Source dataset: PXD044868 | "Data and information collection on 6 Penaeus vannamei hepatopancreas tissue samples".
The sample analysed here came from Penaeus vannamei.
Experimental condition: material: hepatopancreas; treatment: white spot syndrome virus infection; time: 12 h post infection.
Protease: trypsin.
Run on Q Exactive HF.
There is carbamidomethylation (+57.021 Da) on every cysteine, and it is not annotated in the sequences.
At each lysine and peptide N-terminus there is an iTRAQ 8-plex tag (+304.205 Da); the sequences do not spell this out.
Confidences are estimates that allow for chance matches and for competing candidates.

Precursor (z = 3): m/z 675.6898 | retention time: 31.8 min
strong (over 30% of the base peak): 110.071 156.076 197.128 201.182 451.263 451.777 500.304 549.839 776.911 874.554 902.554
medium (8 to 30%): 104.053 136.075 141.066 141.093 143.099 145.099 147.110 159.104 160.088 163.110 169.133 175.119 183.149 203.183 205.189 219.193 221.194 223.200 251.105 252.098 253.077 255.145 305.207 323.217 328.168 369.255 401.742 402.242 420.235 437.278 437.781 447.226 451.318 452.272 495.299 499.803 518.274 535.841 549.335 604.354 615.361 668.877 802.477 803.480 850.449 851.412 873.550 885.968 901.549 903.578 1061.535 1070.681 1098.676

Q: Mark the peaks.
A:
y1 +H 156.076
y2 +V 255.145
b1(2+) +K 369.255
b3(2+) +HD 495.299
b5(2+) +AF 604.354
b6(2+) +E 668.877
b8(2+) +TD 776.911
b9(2+) +F 850.449
b10(2+) +A 885.968
immonium H 110.071

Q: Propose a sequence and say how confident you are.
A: KHDAFETDFAVH
Match confidence: 99%

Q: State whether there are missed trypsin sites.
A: The peptide has 1, after K1.